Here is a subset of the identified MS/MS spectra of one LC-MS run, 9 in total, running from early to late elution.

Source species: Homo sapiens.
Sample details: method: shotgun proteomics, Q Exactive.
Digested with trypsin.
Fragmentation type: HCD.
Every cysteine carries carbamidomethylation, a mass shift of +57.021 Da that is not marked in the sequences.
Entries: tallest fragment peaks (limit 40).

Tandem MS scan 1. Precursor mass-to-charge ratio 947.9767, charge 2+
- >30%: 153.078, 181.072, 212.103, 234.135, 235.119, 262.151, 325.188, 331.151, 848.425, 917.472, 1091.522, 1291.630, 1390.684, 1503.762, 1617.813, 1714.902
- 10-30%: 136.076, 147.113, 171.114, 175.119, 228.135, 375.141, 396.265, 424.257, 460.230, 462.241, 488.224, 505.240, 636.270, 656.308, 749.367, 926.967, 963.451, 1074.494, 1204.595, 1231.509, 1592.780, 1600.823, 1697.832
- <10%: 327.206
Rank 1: [+43.0058]-HPNIVSLQDVLMQDSR
Confidence: almost certain
Could also be: none
Formula: C79H131N25O27S
Share of listed intensity explained: 71%
Protein: Cyclin-dependent kinase 1 (CDK1, P06493)
Species: Homo sapiens
Precursor neutral mass: 1893.939 Da
Peaks accounted for: 153.078 (a1), 175.119 (y1), 181.072 (b1), 212.103 (int(PN)), 228.135 (int(NI)), 262.151 (y2), 325.188 (int(PNI)), 375.141 (b3-NH3), 424.257 (int(PNIV)), 488.224 (b4-NH3), 505.240 (y4), 636.270 (y5), 749.367 (y6), 848.425 (y7), 963.451 (y8), 1074.494 (y9-NH3), 1091.522 (y9), 1204.595 (y10), 1291.630 (y11), 1390.684 (y12), 1503.762 (y13), 1600.823 (y14-NH3), 1617.813 (y14), 1697.832 (y15-NH3), 1714.902 (y15)

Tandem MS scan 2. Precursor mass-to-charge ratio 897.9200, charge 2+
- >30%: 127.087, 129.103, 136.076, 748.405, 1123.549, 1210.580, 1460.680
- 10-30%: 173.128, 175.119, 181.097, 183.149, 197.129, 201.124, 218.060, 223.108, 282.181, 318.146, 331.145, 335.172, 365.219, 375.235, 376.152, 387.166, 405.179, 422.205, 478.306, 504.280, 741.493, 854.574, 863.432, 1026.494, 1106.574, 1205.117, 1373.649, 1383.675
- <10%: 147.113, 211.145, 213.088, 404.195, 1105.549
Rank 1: [+43.0058]-YKSYSPYDMLESIR
Confidence: almost certain
Could also be: none
Formula: C80H119N19O26S
Share of listed intensity explained: 67%
Precursor neutral mass: 1793.825 Da
Peaks accounted for: 136.076 (immonium Y), 173.128 (int(SI-CO)), 175.119 (y1), 201.124 (int(SI)), 318.146 (b2-NH3), 335.172 (b2), 375.235 (y3), 376.152 (int(PYD)), 404.195 (b3-H2O), 405.179 (b3-NH3), 422.205 (b3), 504.280 (y4), 748.405 (y6), 863.432 (y7), 1026.494 (y8), 1123.549 (y9), 1210.580 (y10), 1373.649 (y11), 1460.680 (y12)

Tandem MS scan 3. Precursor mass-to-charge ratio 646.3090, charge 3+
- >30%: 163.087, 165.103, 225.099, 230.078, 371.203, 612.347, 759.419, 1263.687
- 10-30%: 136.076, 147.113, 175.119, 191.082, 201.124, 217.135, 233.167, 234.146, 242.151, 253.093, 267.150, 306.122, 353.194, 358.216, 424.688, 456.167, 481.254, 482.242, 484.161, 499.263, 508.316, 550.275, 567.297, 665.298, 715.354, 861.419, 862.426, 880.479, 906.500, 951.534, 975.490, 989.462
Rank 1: [+43.0058]-FCADHPFLFFIQHSK
Confidence: almost certain
Could also be: none
Formula: C92H125N23O22S
Share of listed intensity explained: 55%
Protein: Serpin B6 (SERPINB6, P35237)
Species: Homo sapiens
Precursor neutral mass: 1935.905 Da
Peaks accounted for: 147.113 (y1), 163.087 (a1), 191.082 (b1), 225.099 (int(HS)), 234.146 (y2), 242.151 (int(IQ)), 253.093 (int(DH)), 353.194 (y3-H2O), 358.216 (int(PFL)), 371.203 (y3), 481.254 (y4-H2O), 482.242 (y4-NH3), 484.161 (int(CADH)), 499.263 (y4), 612.347 (y5), 759.419 (y6), 1263.687 (y10)

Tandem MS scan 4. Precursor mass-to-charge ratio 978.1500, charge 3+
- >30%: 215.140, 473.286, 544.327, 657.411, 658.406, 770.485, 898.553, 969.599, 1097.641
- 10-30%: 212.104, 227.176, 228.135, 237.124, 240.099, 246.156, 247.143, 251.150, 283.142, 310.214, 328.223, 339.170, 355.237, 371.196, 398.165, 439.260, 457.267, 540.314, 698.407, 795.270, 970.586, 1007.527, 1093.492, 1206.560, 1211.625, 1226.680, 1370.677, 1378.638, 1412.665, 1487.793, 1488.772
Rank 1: LLTLEQPQGDSMMTCEQAQLLANLAR as its M+1 isotope
Confidence: highly likely
Could also be: none
Formula: C122H207N35O42S3
Share of listed intensity explained: 70%
Protein: Catechol O-methyltransferase domain-containing protein 1 (COMTD1, Q86VU5)
Species: Homo sapiens
Precursor neutral mass: 2931.428 Da (M+1 peak)
Peaks accounted for: 215.140 (int(LT)), 227.176 (b2), 228.135 (int(NL)), 246.156 (y2), 283.142 (int(PQG)), 310.214 (b3-H2O), 328.223 (b3), 355.237 (int(QLL)), 371.196 (int(LEQ)), 398.165 (int(PQGD)), 457.267 (int(LTLE)), 473.286 (y4), 544.327 (y5), 657.411 (y6), 698.407 (b6), 770.485 (y7), 898.553 (y8), 969.599 (y9), 1097.641 (y10), 1226.680 (y11), 1487.793 (y13)

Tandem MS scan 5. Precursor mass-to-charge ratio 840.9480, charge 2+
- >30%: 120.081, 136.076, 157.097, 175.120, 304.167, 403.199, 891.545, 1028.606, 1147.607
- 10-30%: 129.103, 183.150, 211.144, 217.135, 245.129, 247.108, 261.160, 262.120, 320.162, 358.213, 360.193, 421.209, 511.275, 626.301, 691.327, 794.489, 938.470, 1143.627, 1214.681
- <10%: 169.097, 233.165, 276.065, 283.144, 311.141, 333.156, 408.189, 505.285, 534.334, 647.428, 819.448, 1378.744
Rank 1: [+43.0058]-LFYADHPFIFLVR
Confidence: almost certain
Could also be: none
Formula: C84H117N19O18
Share of listed intensity explained: 67%
Protein: Serpin H1 (SERPINH1, P50454)
Species: Homo sapiens
Precursor neutral mass: 1679.881 Da
Peaks accounted for: 120.081 (immonium F), 129.103 (a1), 136.076 (immonium Y), 157.097 (b1), 175.120 (y1), 217.135 (int(PF-CO)), 233.165 (int(FI-CO)), 245.129 (int(PF)), 261.160 (int(FI)), 283.144 (int(FY-CO)), 304.167 (b2), 311.141 (int(FY)), 358.213 (int(PFI)), 505.285 (int(PFIF)), 534.334 (y4), 647.428 (y5), 794.489 (y6), 891.545 (y7), 1028.606 (y8), 1143.627 (y9), 1214.681 (y10)

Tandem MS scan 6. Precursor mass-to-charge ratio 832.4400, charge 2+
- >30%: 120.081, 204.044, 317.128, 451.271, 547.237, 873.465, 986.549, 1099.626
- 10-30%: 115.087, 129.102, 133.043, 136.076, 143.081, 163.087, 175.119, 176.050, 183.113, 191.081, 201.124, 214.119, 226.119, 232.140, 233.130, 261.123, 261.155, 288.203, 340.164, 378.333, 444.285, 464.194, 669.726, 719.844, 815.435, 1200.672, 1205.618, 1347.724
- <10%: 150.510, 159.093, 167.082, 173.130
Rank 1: [+43.0058]-CLFTLLGHLDYIR
Confidence: highly likely
Could also be: none
Formula: C76H118N20O20S
Share of listed intensity explained: 64%
Protein: Coatomer subunit alpha (COPA, P53621)
Species: Homo sapiens
Precursor neutral mass: 1662.865 Da
Peaks accounted for: 120.081 (immonium F), 133.043 (immonium C(cam)), 136.076 (immonium Y), 175.119 (y1), 176.050 (a1), 204.044 (b1), 288.203 (y2), 317.128 (b2), 451.271 (y3), 464.194 (b3), 547.237 (b4-H2O), 873.465 (y7), 986.549 (y8), 1099.626 (y9), 1200.672 (y10)

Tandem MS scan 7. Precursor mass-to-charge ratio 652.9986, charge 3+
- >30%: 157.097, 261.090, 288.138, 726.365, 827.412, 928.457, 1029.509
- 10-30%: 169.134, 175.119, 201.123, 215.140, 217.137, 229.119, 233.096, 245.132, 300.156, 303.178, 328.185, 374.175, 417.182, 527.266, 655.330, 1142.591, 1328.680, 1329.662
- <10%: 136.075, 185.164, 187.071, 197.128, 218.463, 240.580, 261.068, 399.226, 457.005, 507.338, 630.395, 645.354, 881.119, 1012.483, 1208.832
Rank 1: [+43.0058]-IMEIVDAITTTAQSHQR
Confidence: almost certain
Could also be: none
Formula: C81H137N25O29S
Share of listed intensity explained: 61%
Protein: ATP-dependent 6-phosphofructokinase, muscle type (PFKM, P08237)
Species: Homo sapiens
Precursor neutral mass: 1955.974 Da
Peaks accounted for: 157.097 (b1), 175.119 (y1), 187.071 (int(DA)), 197.128 (int(IT-H2O)), 215.140 (int(IT)), 233.096 (int(ME-CO)), 261.090 (int(ME)), 288.138 (b2), 300.156 (int(DAI)), 303.178 (y2), 328.185 (int(IVD)), 374.175 (int(MEI)), 399.226 (int(IVDA)), 417.182 (b3), 527.266 (y4), 655.330 (y5), 726.365 (y6), 827.412 (y7), 928.457 (y8), 1012.483 (y9-NH3), 1142.591 (y10)

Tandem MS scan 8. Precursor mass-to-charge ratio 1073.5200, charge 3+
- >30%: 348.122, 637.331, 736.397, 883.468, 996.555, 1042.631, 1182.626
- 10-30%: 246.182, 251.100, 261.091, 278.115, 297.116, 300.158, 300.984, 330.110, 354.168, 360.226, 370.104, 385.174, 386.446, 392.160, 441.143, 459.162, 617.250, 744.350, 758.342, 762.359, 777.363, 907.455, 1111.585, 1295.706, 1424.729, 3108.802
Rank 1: SEMESVLAQLDNYGQQELADLFVNYNVK as its M+1 isotope
Confidence: highly likely
Could also be: none
Formula: C141H217N35O49S
Share of listed intensity explained: 71%
Protein: Glycine--tRNA ligase (GARS1, P41250)
Species: Homo sapiens
Precursor neutral mass: 3217.538 Da (M+1 peak)
Peaks accounted for: 246.182 (y2), 261.091 (int(EM)), 278.115 (int(NY)), 300.158 (int(LAD)), 330.110 (b3-H2O), 348.122 (b3), 360.226 (y3), 392.160 (int(NYN)), 459.162 (b4-H2O), 637.331 (y5), 736.397 (y6), 758.342 (b7-H2O), 883.468 (y7), 996.555 (y8), 1111.585 (y9), 1182.626 (y10), 1295.706 (y11), 1424.729 (y12)

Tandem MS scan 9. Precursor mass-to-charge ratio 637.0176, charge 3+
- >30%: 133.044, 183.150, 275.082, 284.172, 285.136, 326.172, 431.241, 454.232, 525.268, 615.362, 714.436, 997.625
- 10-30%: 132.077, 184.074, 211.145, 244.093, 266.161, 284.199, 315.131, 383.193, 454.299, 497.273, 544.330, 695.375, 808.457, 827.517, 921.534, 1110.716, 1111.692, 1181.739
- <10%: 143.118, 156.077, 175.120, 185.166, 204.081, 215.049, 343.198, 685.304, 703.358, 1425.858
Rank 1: [+43.0058]-ACPLDQAIGLLVAIFHK
Confidence: almost certain
Could also be: none
Formula: C87H141N23O23S
Share of listed intensity explained: 66%
Protein: Protein S100-A6 (S100A6, P06703)
Species: Homo sapiens
Precursor neutral mass: 1908.031 Da
Peaks accounted for: 133.044 (immonium C(cam)), 266.161 (y2-H2O), 275.082 (b2), 284.172 (y2), 284.199 (int(IGL)), 315.131 (int(DQA)), 326.172 (int(PLD)), 431.241 (y3), 454.232 (int(PLDQ)), 525.268 (int(PLDQA)), 544.330 (y4), 615.362 (y5), 714.436 (y6), 827.517 (y7), 997.625 (y9), 1110.716 (y10), 1181.739 (y11)